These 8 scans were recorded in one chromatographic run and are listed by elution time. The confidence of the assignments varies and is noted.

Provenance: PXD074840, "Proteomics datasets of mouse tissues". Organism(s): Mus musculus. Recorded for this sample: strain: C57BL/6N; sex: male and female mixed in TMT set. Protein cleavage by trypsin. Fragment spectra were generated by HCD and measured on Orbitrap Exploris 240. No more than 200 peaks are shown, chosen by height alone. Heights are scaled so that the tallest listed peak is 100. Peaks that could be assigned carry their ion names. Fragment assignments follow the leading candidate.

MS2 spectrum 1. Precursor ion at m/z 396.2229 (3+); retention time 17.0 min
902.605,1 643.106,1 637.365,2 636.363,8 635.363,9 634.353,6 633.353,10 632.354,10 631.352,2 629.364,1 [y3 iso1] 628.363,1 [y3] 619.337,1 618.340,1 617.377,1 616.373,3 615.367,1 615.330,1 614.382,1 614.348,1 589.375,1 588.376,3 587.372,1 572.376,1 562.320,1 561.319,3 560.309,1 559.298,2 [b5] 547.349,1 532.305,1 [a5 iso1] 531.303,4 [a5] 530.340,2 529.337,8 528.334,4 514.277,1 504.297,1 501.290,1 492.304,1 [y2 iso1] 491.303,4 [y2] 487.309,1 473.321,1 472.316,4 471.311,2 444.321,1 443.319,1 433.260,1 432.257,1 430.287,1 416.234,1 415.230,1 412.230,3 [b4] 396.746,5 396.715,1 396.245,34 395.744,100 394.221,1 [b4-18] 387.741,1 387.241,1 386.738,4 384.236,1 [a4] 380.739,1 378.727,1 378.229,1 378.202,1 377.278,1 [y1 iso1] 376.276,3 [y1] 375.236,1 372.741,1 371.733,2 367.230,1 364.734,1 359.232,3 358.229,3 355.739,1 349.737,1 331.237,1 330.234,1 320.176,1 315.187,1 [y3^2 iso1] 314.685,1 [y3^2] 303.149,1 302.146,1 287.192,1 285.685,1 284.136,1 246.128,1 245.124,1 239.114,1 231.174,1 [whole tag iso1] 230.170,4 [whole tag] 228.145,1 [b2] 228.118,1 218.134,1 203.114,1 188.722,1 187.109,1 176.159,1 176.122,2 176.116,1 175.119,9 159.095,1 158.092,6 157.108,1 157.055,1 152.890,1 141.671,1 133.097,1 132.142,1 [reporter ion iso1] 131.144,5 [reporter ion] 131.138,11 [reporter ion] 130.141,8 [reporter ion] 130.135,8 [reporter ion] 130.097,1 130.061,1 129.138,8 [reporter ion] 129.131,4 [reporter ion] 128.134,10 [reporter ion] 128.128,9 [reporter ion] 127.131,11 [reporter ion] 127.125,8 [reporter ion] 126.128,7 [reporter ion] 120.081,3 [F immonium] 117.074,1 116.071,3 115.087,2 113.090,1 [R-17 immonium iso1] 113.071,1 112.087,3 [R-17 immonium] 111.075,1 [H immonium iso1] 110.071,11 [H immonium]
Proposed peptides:
1. RAPSFHDK[TMT6plex] - 65%

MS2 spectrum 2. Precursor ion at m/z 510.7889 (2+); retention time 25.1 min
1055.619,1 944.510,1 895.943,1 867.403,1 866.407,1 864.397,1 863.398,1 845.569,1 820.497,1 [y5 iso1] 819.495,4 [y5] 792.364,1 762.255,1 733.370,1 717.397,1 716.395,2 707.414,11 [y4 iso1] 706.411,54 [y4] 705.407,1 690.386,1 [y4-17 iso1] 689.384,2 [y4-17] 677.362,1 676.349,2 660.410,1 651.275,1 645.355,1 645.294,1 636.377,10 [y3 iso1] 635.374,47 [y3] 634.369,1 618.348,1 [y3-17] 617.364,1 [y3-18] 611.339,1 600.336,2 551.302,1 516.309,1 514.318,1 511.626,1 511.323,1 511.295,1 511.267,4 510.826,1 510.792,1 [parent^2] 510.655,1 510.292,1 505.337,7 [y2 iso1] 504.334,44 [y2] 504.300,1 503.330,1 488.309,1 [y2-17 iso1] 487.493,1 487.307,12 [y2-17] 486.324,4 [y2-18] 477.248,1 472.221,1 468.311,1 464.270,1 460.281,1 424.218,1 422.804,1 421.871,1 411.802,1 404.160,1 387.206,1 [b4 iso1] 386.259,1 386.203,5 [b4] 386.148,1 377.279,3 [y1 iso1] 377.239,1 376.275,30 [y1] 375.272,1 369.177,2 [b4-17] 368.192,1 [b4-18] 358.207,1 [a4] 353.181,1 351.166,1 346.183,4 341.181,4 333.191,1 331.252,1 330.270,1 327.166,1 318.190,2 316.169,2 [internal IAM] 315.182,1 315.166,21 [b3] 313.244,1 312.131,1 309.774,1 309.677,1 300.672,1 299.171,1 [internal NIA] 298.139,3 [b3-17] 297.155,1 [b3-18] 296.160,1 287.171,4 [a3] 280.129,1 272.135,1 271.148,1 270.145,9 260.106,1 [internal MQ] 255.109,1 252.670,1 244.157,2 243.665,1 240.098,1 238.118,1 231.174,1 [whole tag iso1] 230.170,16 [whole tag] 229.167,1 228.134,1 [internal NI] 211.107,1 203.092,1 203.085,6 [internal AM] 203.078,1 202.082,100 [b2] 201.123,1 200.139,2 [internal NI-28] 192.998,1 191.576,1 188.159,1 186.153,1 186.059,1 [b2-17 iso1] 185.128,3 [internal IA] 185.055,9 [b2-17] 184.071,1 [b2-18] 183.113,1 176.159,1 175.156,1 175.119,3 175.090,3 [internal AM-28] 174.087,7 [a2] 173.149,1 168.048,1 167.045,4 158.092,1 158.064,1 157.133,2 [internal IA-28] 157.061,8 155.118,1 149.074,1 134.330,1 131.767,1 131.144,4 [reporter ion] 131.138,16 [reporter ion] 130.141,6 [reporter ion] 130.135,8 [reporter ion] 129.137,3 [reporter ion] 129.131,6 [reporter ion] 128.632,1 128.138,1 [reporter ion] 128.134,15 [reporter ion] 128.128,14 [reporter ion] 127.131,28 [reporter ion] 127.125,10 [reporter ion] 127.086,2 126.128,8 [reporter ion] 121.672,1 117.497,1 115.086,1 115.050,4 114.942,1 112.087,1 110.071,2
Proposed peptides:
1. SNIAMQK[TMT6plex] - 99%

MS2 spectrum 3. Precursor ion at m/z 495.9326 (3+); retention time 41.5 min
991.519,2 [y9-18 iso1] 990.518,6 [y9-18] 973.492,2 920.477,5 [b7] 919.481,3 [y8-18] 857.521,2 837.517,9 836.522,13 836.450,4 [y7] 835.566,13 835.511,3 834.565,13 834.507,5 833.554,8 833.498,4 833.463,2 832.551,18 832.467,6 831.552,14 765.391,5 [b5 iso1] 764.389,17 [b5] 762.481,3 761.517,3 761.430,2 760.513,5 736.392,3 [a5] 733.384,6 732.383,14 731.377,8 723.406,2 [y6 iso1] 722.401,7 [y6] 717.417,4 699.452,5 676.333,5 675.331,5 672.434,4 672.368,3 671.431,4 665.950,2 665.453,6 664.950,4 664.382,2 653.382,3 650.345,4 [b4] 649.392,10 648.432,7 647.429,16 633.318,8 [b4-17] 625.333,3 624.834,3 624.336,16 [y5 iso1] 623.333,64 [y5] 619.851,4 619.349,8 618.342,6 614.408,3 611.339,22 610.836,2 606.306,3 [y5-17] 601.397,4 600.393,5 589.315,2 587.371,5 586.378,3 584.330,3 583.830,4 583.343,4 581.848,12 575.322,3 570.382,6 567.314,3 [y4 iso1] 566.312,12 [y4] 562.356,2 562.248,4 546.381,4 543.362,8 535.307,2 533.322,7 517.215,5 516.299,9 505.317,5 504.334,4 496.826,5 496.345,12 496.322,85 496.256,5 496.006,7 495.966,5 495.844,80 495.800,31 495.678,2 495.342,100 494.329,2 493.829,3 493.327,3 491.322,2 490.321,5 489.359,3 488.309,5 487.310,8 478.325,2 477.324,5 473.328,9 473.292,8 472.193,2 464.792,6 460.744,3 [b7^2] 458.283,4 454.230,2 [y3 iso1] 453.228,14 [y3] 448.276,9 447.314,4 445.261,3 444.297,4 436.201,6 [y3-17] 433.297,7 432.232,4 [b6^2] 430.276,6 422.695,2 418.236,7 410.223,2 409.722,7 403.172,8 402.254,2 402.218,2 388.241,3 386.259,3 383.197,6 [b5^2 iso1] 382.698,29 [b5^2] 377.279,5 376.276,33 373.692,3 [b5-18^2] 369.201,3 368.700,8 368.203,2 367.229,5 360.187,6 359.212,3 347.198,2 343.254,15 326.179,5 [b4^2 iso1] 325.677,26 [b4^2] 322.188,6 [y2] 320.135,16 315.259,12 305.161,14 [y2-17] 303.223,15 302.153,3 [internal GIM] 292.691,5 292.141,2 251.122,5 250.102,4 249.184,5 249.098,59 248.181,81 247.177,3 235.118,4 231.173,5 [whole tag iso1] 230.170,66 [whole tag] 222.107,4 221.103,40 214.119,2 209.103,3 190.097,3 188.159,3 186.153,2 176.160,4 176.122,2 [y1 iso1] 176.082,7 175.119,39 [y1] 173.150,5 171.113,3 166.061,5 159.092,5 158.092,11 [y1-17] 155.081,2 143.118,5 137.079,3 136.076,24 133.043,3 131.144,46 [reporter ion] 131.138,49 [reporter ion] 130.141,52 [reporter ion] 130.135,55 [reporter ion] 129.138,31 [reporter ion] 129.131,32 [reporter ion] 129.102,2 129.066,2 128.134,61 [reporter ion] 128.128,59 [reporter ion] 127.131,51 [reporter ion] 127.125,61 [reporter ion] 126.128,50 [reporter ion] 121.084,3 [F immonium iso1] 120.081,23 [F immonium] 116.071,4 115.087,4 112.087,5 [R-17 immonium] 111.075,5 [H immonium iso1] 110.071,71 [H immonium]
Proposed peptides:
1. [TMT6plex]-Q[Ammonia-loss]HATNVGIMFR - 70%

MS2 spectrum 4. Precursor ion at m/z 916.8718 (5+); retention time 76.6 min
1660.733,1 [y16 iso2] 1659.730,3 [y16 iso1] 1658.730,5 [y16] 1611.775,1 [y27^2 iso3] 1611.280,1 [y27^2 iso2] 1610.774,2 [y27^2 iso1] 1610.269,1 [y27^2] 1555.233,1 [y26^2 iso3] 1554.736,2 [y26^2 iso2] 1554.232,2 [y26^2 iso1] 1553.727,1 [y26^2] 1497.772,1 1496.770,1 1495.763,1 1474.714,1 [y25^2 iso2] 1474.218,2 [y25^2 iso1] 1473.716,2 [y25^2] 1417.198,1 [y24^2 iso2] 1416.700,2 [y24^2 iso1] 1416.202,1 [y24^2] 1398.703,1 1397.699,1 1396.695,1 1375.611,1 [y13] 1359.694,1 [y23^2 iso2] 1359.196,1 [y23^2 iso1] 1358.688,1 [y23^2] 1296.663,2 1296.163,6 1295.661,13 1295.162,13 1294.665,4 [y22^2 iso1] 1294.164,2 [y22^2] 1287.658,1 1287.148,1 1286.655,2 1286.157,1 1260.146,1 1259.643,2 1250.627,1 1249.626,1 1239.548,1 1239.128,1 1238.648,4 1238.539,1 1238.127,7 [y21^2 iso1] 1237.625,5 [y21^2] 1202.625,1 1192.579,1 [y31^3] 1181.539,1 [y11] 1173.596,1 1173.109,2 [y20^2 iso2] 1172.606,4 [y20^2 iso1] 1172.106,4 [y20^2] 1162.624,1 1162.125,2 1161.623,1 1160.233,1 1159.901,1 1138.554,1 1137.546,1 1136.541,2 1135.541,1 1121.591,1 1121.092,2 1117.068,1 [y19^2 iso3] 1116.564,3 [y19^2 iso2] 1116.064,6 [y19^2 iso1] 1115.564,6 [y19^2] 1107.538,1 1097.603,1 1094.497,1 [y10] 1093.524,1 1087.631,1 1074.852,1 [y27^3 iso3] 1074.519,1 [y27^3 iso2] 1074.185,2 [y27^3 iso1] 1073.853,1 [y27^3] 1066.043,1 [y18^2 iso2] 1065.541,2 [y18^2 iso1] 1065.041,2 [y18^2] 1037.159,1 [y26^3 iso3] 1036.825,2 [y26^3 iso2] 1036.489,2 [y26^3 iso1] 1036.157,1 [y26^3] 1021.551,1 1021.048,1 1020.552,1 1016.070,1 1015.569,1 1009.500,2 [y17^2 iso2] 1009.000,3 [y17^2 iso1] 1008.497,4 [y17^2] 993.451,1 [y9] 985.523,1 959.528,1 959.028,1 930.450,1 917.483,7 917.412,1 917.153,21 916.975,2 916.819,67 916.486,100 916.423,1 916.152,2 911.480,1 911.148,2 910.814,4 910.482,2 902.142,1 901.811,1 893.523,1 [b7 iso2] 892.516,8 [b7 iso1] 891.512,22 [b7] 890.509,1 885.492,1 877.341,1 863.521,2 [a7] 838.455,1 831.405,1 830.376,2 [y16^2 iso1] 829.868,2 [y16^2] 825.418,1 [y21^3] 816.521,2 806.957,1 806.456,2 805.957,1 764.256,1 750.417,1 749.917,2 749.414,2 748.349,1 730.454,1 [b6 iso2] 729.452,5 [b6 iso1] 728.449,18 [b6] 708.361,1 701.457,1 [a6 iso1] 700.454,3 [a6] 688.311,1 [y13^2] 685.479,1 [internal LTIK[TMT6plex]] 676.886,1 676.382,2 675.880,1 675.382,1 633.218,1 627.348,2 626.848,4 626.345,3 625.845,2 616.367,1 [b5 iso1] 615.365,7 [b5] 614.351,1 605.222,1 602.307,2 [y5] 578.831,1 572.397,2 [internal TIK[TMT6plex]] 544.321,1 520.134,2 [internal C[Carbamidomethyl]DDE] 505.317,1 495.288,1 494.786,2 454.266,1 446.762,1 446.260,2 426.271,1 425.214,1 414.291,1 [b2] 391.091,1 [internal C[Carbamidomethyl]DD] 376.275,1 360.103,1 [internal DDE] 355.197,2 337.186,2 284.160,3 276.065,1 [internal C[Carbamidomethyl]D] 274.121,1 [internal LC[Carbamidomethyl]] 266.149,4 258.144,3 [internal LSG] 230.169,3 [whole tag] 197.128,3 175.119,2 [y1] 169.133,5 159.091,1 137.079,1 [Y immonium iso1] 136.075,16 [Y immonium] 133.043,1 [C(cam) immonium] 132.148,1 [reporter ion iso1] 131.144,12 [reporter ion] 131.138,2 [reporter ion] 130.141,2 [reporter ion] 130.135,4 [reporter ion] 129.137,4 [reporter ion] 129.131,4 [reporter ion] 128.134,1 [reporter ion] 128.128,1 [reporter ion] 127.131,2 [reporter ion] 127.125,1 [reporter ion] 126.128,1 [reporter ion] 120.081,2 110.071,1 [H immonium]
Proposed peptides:
1. [TMT6plex]-ALSGGLYP[Oxidation]VSAVLC[Carbamidomethyl]DDEIMLTIK[TMT6plex]PGEHGSTYGGNPLGC[Carbamidomethyl]R isolated at M+1 - 75%
2. [TMT6plex]-ALSGGLYPVSAVLC[Carbamidomethyl]DDEIM[Oxidation]LTIK[TMT6plex]PGEHGSTYGGNPLGC[Carbamidomethyl]R isolated at M+1 - 15%
Same sequence; the site is what is uncertain.

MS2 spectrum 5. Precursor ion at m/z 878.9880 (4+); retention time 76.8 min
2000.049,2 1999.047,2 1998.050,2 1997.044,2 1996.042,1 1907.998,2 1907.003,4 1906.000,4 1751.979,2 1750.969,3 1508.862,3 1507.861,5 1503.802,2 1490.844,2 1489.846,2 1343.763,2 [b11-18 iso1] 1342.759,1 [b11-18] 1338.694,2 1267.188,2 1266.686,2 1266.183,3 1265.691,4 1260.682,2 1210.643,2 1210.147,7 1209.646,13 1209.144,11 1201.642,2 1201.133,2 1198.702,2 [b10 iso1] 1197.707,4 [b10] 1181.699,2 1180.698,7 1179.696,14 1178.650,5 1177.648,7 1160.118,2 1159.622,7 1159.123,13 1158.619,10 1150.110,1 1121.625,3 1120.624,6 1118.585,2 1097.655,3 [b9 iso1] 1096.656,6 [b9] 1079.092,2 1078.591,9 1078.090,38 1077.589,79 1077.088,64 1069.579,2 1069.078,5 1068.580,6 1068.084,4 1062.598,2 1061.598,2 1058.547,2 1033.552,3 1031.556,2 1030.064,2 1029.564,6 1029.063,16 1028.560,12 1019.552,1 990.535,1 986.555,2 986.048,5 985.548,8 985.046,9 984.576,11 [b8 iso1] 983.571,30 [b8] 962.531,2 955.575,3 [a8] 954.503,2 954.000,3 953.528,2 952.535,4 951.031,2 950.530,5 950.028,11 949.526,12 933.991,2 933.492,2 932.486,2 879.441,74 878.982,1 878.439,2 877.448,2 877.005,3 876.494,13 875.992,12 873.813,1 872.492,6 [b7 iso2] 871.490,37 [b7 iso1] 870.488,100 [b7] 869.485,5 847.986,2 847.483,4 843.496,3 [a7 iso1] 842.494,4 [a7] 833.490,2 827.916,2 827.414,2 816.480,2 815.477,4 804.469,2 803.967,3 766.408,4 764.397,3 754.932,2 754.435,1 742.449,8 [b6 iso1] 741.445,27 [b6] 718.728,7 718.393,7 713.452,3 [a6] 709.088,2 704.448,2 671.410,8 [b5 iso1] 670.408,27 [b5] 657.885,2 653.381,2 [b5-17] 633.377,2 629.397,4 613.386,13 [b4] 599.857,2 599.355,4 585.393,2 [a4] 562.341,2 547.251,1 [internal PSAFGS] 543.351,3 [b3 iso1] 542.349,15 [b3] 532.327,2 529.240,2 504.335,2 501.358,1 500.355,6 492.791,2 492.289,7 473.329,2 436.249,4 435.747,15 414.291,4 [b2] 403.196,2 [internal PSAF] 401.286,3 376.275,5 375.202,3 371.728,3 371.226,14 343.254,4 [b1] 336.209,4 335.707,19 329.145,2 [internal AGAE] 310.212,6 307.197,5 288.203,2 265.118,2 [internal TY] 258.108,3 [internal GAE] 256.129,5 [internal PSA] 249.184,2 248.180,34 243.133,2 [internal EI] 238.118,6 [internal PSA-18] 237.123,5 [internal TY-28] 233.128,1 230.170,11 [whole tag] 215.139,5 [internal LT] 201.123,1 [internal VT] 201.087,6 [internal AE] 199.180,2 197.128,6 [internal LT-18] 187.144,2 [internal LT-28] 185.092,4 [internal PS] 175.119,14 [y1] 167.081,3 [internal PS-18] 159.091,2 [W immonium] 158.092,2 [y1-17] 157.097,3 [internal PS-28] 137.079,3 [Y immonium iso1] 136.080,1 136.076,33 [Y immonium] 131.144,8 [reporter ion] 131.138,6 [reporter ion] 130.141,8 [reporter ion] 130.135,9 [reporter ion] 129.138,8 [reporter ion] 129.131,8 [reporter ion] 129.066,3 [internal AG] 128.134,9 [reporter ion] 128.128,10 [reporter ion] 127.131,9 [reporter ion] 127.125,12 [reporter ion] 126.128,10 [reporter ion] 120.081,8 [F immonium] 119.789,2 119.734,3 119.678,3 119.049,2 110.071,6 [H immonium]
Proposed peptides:
1. [TMT6plex]-LAQAGAEILTYPSAFGSVTGPAHWEVLLRAR isolated at M+2 - 90%

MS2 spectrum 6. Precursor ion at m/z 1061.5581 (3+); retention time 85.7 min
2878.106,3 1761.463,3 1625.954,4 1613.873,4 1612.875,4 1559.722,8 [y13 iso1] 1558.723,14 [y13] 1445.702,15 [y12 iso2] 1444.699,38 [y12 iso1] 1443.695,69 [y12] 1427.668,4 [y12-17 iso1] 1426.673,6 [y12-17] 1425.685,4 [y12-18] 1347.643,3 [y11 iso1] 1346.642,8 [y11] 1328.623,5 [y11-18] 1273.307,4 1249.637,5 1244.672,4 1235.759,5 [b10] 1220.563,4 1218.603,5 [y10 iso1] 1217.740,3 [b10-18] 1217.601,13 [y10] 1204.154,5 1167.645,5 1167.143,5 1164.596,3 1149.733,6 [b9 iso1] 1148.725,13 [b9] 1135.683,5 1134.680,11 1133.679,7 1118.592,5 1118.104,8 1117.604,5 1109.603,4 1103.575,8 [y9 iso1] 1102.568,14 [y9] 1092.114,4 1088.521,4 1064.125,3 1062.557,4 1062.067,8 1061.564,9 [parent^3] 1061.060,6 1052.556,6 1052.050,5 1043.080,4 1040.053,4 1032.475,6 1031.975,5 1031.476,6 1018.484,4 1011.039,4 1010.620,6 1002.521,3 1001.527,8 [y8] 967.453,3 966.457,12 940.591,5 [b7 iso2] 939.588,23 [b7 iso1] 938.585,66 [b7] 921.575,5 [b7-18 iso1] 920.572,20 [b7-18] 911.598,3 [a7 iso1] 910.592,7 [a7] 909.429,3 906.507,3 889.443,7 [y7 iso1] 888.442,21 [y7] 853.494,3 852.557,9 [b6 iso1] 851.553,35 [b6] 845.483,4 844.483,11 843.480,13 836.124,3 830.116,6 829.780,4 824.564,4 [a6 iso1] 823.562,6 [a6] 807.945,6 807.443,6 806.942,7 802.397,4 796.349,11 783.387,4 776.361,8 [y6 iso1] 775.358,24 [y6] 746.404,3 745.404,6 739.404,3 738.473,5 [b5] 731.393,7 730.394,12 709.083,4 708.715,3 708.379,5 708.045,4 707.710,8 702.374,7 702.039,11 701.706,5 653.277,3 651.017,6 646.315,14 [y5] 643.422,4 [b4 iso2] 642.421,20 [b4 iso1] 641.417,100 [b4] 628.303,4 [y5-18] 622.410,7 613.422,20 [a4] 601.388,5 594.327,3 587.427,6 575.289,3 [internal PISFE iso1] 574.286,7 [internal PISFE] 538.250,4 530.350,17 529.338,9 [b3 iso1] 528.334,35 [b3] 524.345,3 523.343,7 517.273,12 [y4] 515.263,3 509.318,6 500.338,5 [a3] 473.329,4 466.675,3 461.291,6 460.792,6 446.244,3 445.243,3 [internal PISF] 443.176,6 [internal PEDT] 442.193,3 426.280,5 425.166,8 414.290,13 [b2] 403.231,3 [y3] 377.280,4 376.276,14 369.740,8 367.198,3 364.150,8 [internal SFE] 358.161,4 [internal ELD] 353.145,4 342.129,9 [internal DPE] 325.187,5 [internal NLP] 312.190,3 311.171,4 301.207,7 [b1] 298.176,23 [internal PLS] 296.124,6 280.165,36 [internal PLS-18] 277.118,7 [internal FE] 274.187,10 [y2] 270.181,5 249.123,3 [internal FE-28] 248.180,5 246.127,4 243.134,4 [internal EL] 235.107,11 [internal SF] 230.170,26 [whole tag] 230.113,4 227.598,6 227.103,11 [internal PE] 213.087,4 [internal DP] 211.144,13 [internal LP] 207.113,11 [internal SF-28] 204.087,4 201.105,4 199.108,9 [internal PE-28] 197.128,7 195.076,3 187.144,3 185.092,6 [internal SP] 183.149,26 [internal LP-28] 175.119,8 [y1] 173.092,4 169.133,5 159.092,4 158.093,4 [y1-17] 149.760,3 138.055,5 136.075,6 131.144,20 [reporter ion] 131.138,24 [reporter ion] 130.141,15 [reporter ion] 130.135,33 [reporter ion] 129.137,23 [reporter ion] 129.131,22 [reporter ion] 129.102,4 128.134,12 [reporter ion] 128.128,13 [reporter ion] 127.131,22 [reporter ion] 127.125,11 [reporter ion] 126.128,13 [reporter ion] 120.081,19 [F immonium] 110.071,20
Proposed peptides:
1. [TMT6plex]-AINLPLSPISFELDPEDTLLEENEVR - 99%

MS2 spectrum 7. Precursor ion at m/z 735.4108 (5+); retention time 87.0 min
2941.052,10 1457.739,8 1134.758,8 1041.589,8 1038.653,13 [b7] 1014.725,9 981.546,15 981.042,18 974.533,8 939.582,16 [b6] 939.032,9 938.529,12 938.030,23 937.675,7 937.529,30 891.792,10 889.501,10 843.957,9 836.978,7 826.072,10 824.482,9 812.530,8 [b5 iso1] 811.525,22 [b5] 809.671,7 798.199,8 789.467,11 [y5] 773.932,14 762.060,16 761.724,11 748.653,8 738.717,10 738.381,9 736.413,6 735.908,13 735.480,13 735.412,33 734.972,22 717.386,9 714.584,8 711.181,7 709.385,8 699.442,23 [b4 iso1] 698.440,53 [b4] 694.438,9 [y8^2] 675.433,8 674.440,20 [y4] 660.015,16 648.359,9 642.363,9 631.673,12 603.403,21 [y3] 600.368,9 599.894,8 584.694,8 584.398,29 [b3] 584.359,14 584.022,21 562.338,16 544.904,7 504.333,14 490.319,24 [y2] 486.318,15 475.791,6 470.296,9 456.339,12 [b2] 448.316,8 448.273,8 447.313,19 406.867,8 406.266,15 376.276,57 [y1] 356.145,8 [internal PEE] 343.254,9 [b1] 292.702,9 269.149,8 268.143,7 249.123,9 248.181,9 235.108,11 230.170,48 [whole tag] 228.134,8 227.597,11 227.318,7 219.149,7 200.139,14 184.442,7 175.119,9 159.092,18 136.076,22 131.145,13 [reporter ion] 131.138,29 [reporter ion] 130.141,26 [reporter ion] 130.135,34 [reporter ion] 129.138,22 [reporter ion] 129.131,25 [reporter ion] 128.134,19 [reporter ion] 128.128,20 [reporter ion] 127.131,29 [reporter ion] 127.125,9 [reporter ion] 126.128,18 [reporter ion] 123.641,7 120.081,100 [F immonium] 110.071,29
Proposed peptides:
1. [TMT6plex]-ILQNIQVFDFTFSPEEM[Oxidation]K[TMT6plex]QLDALNK[TMT6plex] isolated at M+1 - 80%
2. [TMT6plex]-ILQNIQVFDFTFSP[Oxidation]EEMK[TMT6plex]QLDALNK[TMT6plex] isolated at M+1 - 10%
Same sequence; the site is what is uncertain.

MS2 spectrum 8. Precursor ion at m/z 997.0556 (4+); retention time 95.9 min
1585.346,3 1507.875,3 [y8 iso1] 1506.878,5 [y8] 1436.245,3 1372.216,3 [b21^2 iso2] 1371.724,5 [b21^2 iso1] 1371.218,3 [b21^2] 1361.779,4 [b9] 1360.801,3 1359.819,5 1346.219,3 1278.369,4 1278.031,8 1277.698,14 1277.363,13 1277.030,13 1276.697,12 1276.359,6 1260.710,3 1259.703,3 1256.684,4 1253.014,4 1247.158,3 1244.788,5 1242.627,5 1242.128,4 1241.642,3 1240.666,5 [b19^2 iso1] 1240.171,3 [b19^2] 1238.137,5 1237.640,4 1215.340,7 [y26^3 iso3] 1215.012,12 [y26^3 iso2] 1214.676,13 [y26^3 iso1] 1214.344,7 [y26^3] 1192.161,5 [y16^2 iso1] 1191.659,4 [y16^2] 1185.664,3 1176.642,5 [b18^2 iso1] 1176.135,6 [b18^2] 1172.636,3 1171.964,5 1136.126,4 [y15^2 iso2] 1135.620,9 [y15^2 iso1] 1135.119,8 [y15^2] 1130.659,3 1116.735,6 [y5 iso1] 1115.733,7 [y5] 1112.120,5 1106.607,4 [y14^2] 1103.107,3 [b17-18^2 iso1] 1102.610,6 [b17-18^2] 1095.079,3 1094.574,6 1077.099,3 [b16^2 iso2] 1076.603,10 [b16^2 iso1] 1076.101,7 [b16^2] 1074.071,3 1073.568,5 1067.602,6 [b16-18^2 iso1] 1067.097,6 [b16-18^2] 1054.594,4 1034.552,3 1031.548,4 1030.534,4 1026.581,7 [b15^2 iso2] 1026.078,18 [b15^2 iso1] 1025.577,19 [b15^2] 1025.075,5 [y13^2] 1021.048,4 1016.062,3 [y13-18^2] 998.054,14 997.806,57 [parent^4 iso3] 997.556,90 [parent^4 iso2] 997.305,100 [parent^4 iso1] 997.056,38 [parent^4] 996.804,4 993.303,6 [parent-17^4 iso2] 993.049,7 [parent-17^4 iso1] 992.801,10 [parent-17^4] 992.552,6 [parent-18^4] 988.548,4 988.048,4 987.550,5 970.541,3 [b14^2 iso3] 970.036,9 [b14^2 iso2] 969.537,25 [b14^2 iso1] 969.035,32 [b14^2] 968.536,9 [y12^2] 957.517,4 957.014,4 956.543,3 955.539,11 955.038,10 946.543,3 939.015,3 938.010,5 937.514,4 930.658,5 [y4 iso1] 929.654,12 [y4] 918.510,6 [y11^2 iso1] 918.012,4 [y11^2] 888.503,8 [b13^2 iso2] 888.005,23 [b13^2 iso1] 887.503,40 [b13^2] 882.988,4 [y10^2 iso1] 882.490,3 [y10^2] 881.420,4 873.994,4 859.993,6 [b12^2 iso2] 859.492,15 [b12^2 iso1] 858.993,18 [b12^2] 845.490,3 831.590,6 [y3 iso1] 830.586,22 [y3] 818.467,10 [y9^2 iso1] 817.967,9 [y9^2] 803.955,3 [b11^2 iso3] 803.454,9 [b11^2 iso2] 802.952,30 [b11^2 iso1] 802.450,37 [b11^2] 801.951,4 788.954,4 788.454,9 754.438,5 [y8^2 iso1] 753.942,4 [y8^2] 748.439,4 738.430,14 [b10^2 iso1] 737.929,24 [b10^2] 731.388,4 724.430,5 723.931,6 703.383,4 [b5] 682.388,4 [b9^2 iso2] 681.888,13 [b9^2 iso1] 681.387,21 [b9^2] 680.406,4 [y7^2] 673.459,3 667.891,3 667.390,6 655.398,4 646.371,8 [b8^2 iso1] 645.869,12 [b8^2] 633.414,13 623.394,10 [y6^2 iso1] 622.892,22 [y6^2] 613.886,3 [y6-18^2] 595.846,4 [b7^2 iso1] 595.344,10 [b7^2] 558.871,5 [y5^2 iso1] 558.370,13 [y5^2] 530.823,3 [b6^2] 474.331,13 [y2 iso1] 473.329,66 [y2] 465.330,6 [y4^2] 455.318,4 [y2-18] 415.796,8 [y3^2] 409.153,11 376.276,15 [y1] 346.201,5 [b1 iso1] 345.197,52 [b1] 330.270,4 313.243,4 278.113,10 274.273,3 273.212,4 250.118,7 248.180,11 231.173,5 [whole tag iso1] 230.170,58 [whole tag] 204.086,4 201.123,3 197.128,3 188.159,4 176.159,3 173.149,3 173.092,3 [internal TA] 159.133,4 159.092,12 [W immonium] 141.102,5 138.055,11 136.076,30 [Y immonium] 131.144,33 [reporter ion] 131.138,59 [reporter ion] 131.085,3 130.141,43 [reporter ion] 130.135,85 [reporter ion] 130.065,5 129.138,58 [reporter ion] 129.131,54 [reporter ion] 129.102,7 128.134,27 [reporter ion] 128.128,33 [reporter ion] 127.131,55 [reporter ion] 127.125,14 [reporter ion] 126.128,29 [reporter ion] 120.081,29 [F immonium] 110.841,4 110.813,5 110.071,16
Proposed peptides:
1. [TMT6plex]-N[Deamidated]GSTLK[TMT6plex]ETAIELGYLTAEQFDEWVK[TMT6plex]PK[TMT6plex] - 99%